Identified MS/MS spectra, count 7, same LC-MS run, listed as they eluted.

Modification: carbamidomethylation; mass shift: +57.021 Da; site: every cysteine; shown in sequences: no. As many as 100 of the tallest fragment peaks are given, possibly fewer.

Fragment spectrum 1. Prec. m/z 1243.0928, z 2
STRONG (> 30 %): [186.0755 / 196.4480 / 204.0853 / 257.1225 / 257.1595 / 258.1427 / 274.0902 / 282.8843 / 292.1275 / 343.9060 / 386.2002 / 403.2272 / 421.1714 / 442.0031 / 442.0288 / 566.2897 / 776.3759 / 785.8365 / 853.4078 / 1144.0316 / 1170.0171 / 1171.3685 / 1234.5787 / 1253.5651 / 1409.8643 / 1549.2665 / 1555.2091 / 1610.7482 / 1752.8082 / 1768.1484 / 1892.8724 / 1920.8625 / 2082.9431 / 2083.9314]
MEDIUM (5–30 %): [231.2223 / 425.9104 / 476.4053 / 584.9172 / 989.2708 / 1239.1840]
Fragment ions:
403.2272: y3
566.2897: y4
853.4078: y6
1253.5651: y10
1610.7482: y13
1752.8082: y15
2082.9431: b18
1170.0171: b20^2+
257.1595: y2-H2O
258.1427: y2-NH3
386.2002: y3-NH3
1234.5787: prec-NH3^2+
257.1225: int. AAN
421.1714: int. QYE
2083.9314: b18 isotope
Peptide: AQYEQIAANSRAEAETWYQQK - fairly confident, 90%
Error: +1.6 ppm
Order not shown by the fragments: A1-I6, N9-R11, A12-E15, T16-W17

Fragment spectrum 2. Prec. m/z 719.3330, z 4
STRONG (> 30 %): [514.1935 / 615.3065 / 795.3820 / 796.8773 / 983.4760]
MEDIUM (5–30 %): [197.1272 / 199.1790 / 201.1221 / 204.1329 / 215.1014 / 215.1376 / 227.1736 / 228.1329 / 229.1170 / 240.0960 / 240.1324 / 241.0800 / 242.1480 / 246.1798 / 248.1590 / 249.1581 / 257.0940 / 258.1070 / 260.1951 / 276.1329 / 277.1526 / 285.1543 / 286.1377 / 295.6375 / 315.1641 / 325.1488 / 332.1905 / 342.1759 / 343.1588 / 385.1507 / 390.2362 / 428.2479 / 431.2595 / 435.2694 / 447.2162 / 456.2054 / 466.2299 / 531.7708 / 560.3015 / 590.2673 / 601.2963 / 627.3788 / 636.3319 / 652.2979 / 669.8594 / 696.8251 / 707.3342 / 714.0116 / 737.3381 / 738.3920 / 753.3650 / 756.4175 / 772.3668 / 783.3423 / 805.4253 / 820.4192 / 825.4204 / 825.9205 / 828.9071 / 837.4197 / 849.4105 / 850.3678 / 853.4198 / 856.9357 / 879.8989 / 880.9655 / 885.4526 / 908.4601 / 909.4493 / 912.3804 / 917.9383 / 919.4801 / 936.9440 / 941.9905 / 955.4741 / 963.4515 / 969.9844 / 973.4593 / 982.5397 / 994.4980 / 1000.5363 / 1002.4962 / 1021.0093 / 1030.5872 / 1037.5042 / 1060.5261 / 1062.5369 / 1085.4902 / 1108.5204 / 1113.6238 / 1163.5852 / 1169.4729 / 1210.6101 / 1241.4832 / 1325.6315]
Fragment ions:
248.1590: y2
696.8251: y11^2+
753.3650: y12^2+
796.8773: y13^2+
853.4198: y14^2+
917.9383: y15^2+
466.2299: b5
652.2979: b7
783.3423: b8
912.3804: b9
1169.4729: b11
973.4593: y16-NH3^2+
Peptide: ATGHVGEMEQEISLLRDDQEQMETK - fairly confident, 90%
Error: -4.9 ppm
Order not shown by the fragments: A1-V5, G6-E7, L15-E23, T24-K25

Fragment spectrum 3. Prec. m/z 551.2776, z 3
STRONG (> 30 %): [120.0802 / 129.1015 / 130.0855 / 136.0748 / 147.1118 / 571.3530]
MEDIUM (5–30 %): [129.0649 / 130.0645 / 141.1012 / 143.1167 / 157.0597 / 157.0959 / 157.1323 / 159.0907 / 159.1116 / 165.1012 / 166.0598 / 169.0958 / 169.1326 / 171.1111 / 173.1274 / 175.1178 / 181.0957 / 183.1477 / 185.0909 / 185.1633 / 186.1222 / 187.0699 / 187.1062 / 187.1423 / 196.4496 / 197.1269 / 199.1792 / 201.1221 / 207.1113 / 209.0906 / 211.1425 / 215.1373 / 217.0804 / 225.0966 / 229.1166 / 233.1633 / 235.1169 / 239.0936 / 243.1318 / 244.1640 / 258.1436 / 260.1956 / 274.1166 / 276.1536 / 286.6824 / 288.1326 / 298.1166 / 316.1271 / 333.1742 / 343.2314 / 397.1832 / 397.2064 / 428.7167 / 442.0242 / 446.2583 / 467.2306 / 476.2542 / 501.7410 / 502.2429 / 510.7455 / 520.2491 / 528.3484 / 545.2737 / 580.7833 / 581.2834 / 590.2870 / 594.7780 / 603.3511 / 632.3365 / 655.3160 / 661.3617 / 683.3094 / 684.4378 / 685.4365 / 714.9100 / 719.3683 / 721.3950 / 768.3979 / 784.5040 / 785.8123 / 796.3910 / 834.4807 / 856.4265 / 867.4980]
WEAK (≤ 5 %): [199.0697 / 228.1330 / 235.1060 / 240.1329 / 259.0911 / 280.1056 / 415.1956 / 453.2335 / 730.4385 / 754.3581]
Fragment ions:
147.1118: y1
276.1536: y2
333.1742: y3
446.2583: y4
632.3365: y5
719.3683: y6
856.4265: y7
428.7167: y7^2+
520.2491: b4
683.3094: b5
796.3910: b6
467.2306: b7^2+
510.7455: b8^2+
129.1015: y1-H2O
130.0855: y1-NH3
258.1436: y2-H2O
476.2542: y8-H2O^2+
502.2429: b4-H2O
501.7410: b8-H2O^2+
594.7780: b9-H2O^2+
655.3160: a5
768.3979: a6
545.2737: prec-H2O^3+
120.0802: imm. F
136.0748: imm. Y
159.0907: imm. W
Peptide: ERSFYLHSWLGEK - confident, 99%
Error: -2.7 ppm
Order not shown by the fragments: E1-F4

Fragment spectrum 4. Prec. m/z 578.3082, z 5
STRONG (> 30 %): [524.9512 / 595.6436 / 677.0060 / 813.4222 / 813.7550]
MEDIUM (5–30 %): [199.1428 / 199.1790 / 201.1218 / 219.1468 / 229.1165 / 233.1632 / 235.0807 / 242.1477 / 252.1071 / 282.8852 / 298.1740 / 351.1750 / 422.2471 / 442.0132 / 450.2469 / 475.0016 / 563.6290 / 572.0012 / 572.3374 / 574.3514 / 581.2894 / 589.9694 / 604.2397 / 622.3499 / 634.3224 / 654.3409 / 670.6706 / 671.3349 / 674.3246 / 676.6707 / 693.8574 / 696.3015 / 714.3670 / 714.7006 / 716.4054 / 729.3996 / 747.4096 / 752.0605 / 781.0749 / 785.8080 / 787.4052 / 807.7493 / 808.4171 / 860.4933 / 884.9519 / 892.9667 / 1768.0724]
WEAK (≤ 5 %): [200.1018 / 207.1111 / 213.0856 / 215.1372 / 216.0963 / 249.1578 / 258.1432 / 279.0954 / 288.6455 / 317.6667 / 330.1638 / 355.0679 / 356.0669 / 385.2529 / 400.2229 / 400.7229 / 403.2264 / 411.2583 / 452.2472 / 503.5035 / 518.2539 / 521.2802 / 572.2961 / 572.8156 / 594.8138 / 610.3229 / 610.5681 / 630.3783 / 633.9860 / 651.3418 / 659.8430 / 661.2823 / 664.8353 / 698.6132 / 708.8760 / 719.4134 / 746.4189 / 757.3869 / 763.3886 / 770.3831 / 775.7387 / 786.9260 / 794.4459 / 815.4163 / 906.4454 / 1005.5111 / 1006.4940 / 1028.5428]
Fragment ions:
385.2529: y3
400.2229: y6^2+
521.2802: y8^2+
594.8138: y9^2+
786.9260: y12^2+
524.9512: y12^3+
892.9667: y14^2+
595.6436: y14^3+
633.9860: y15^3+
676.6707: y16^3+
714.3670: y17^3+
752.0605: y18^3+
781.0749: y19^3+
813.4222: y20^3+
199.1428: b2
450.2469: b4
634.3224: b6
317.6667: b6^2+
747.4096: b7
860.4933: b8
729.3996: b7-H2O
422.2471: a4
719.4134: a7
201.1218: int. SL
213.0856: int. DP
242.1477: int. IQ
252.1071: int. NH
298.1740: int. PSL
351.1750: int. VNH
411.2583: int. PSLI
654.3409: int. PSLIQD
400.7229: y6^2+ isotope
677.0060: y16^3+ isotope
714.7006: y17^3+ isotope
813.7550: y20^3+ isotope
Peptide: VVNHPSLIQDPDVREFLEREELPR - confident, 99%
Error: +2.0 ppm
Order not shown by the fragments: N3-H4, P11-D12, V13-E15, L17-E18, R19-E21, L22-R24

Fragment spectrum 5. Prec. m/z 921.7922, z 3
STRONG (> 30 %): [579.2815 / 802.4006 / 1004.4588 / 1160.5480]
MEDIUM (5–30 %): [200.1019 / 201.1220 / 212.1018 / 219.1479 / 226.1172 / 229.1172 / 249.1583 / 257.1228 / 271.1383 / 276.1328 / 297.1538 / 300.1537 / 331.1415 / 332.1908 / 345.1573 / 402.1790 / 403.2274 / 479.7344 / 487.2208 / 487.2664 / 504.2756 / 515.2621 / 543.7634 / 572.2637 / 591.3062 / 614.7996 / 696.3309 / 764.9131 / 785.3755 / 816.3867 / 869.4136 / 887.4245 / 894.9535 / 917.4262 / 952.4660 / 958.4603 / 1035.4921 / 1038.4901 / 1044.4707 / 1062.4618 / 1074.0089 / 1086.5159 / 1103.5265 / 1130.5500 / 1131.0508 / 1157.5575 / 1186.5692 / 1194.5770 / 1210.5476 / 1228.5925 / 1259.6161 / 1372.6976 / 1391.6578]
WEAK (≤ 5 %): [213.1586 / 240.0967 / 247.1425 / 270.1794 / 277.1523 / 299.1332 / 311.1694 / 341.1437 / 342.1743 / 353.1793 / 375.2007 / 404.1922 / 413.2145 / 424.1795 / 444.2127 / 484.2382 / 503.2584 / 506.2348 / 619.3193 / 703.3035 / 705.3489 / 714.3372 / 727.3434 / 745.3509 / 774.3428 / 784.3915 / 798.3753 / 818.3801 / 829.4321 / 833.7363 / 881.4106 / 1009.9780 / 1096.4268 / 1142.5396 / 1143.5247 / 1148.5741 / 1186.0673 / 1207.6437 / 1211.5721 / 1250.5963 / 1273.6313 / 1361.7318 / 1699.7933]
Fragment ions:
332.1908: y3
403.2274: y4
504.2756: y5
591.3062: y6
705.3489: y7
353.1793: y7^2+
802.4006: y8
917.4262: y9
1004.4588: y10
1103.5265: y11
1160.5480: y12
1259.6161: y13
1372.6976: y14
345.1573: b3
402.1790: b4
515.2621: b5
745.3509: b7
816.3867: b8
887.4245: b9
958.4603: b10
1086.5159: b11
1157.5575: b12
1228.5925: b13
1391.6578: b14
784.3915: y8-H2O
785.3755: y8-NH3
1142.5396: y12-H2O
1143.5247: y12-NH3
572.2637: y12-NH3^2+
727.3434: b7-H2O
798.3753: b8-H2O
869.4136: b9-H2O
1211.5721: b13-NH3
487.2664: a5
200.1019: int. AQ
212.1018: int. PN
213.1586: int. LV
249.1583: int. YL-CO
257.1228: int. AGQ
270.1794: int. LVG
271.1383: int. AAQ
277.1523: int. YL
299.1332: int. PNS
331.1415: int. LCG
342.1743: int. AAAQ
Peptide: ALCGLTEAAAQAAYLVGVSDPNSTAGQK - confident, 99%
Error: +0.1 ppm
Order not shown by the fragments: A1-C3, T6-E7, G26-K28

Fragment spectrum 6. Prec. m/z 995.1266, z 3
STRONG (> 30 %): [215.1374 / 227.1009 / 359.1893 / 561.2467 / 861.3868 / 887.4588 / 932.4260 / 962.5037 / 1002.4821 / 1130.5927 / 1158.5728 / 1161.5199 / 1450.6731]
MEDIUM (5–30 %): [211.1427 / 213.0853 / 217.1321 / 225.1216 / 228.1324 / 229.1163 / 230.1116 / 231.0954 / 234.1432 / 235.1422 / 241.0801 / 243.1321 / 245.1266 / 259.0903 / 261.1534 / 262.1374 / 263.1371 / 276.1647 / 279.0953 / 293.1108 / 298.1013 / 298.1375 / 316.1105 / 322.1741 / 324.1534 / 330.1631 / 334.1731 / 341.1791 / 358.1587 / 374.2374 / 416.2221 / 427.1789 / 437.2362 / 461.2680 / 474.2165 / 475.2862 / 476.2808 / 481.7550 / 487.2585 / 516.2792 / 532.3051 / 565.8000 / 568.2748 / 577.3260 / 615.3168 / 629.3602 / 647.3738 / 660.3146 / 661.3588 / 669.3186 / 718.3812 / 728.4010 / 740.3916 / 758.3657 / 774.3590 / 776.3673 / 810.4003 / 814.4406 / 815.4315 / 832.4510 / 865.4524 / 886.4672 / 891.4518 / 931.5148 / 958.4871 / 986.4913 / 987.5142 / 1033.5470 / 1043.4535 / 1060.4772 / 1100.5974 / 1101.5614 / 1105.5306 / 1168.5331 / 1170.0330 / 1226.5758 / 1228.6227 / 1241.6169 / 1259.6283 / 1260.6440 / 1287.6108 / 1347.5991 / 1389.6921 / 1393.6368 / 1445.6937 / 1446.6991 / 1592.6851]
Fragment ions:
262.1374: y2
359.1893: y3
474.2165: y4
561.2467: y5
660.3146: y6
774.3590: y7
861.3868: y8
932.4260: y9
1060.4772: y10
1161.5199: y11
1347.5991: y12
243.1321: b2
810.4003: b7
1228.6227: b11
341.1791: y3-H2O
1043.4535: y10-NH3
225.1216: b2-H2O
322.1741: b3-H2O
215.1374: a2
324.1534: int. PEP
334.1731: int. GLY
437.2362: int. LPEP
568.2748: int. PEPLM
669.3186: int. PEPLMT
Peptide: ELPEPLMTFGLYDEWTQASNVSDPDK as its M+1 isotope - fairly confident, 90%
Order not shown by the fragments: E1-L2, P3-M7, T8-L11, Y12-E14, D25-K26

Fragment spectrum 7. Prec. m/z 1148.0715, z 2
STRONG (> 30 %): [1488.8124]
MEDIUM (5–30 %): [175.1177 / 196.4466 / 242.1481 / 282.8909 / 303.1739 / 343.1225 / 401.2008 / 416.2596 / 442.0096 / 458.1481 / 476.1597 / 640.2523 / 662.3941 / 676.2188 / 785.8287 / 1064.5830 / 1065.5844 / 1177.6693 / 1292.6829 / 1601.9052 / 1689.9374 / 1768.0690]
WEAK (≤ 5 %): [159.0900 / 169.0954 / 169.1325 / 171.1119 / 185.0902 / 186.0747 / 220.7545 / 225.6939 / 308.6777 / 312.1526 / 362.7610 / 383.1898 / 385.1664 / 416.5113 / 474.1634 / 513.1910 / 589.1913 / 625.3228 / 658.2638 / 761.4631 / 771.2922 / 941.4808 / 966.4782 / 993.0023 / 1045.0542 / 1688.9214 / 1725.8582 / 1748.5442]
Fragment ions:
175.1177: y1
303.1739: y3
416.2596: y4
662.3941: y6
761.4631: y7
1064.5830: y10
1177.6693: y11
1292.6829: y12
1488.8124: y14
1601.9052: y15
1688.9214: y16
476.1597: b5
458.1481: b5-H2O
589.1913: b6-H2O
676.2188: b7-H2O
171.1119: int. AV
242.1481: int. IGA
312.1526: int. PVD
1065.5844: y10 isotope
1689.9374: y16 isotope
Peptide: DSDGTMSLPVDITMAVFVIGAR - confident, 99%
Error: -0.1 ppm
Order not shown by the fragments: D1-T5, P9-V10, T13-A15, F17-V18, G20-A21

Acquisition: The specimen is from Sparus aurata. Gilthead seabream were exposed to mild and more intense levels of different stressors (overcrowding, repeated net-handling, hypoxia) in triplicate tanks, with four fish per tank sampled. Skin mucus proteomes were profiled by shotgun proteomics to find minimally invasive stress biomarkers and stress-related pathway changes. Recorded for this sample: material: skin mucus; treatment: hypoxia. Proteins were subjected to digestion with trypsin. The instrument in this experiment was Q Exactive.